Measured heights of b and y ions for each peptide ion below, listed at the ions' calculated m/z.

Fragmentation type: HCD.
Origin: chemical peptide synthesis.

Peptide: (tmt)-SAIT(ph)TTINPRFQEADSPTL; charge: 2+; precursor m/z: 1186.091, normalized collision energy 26
317.202/6(b1) 330.202/7(y3) 388.239/8(b2)
417.234/8(y4) 501.323/15(b3) 682.337/4(b4)
820.424/4(b12 2+) 884.945/9(b13 2+) 920.464/14(b14 2+)
977.977/100(b15 2+) 997.517/11(b7) 1021.493/15(b16 2+)
1111.560/26(b8) 1260.622/19(y11) 1374.665/9(y12)
1689.844/6(y15)

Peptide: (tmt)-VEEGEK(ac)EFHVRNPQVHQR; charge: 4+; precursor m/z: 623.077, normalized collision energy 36
175.119/100(y1) 303.178/19(y2) 329.239/38(b1)
440.236/47(y3) 458.281/56(b2) 517.784/19(y8 2+)
537.949/17(b11 3+) 539.305/37(y4) 567.318/70(y9 2+)
587.324/60(b3) 635.847/66(y10 2+) 644.345/60(b4)
667.363/20(y5) 709.382/75(y11 2+) 764.416/44(y6)
773.388/65(b5) 773.903/69(y12 2+) 858.956/38(y13 2+)
943.493/35(b6) 1072.536/27(b7)

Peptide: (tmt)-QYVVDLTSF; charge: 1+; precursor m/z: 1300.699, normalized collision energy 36
358.229/78(b1) 521.292/100(b2) 620.361/71(b3)
719.429/20(b4) 834.456/95(b5) 947.540/8(b6)
1048.588/3(b7)

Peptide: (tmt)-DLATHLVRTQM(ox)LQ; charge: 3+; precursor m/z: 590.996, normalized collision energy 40
147.076/60(y1) 260.160/12(y2) 345.197/40(b1)
384.216/47(b5 2+) 440.758/19(b6 2+) 458.281/40(b2)
490.292/8(b7 2+) 529.318/73(b3) 568.343/14(b8 2+)
618.867/14(b9 2+) 630.366/99(b4) 682.896/100(b10 2+)
756.414/15(b11 2+) 792.403/3(y6) 880.509/3(b6)
891.472/9(y7) 979.577/3(b7) 1004.556/6(y8)

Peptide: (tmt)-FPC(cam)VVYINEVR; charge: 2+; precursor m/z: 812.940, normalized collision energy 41
175.119/93(y1) 274.187/94(y2) 377.239/100(b1)
403.230/9(y3) 474.291/3(b2) 517.273/14(y4)
630.357/16(y5) 634.322/39(b3) 733.390/60(b4)
793.420/27(y6) 832.459/55(b5) 892.489/29(y7)
991.557/21(y8) 995.522/27(b6) 1108.606/7(b7)
1151.588/23(y9) 1222.649/3(b8) 1248.641/100(y10)

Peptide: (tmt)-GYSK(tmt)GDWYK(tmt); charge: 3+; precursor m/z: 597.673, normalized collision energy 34
287.192/4(b1) 376.276/14(y1) 447.776/4(b4 2+)
450.255/3(b2) 476.287/2(b5 2+) 533.800/100(b6 2+)
537.287/2(b3) 539.339/9(y2) 626.840/7(b7 2+)
627.866/3(y6 2+) 671.382/6(y7 2+) 708.372/6(b8 2+)
725.418/32(y3) 752.914/2(y8 2+) 840.445/1(y4)
897.467/4(y5) 1066.593/2(b6)

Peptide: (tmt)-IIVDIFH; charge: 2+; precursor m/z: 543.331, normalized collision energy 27
156.077/100(y1) 303.145/25(y2) 343.254/8(b1)
416.229/13(y3) 456.338/8(b2) 555.407/6(b3)
670.434/53(b4) 743.409/2(y6) 783.518/42(b5)
930.586/56(b6)